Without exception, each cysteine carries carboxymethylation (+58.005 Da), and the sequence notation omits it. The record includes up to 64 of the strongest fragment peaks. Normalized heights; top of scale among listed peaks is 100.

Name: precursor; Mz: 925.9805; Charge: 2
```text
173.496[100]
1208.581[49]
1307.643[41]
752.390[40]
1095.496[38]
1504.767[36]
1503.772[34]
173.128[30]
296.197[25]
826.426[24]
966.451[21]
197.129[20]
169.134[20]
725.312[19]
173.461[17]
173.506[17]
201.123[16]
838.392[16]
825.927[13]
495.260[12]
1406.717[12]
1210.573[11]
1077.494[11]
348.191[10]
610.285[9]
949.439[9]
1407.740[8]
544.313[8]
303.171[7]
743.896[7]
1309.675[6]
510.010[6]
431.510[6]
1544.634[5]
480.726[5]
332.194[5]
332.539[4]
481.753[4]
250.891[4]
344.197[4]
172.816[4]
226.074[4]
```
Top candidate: SLFPVVLEQLDDYNAK
P(correct): 99%
Modifications: none
Mass error: +0.1 ppm
Explained intensity: 70%
Order not shown by the fragments: S1-L2, N14-K16
Assigned peaks: 332.194 (y(3)); 495.260 (y(4)); 610.285 (y(5)); 725.312 (y(6)); 838.392 (y(7)); 966.451 (y(8)); 1095.496 (y(9)); 1208.581 (y(10)); 1307.643 (y(11)); 1406.717 (y(12)); 1503.772 (y(13)); 752.390 (y(13)²⁺); 825.927 (y(14)²⁺); 201.123 (b(2)); 348.191 (b(3)); 544.313 (b(5)); 1077.494 (y(9)-H2O); 173.128 (a(2)); 169.134 (internal PV-CO); 197.129 (internal PV); 296.197 (internal PVV); 344.197 (internal FPV); 826.426 (y(14)²⁺ isotope); 1504.767 (y(13) isotope)

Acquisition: Organism(s): Sus scrofa. Experimental condition: material: vocal fold; treatment: decellularized. Cleaved with trypsin. Recorded on Orbitrap Fusion.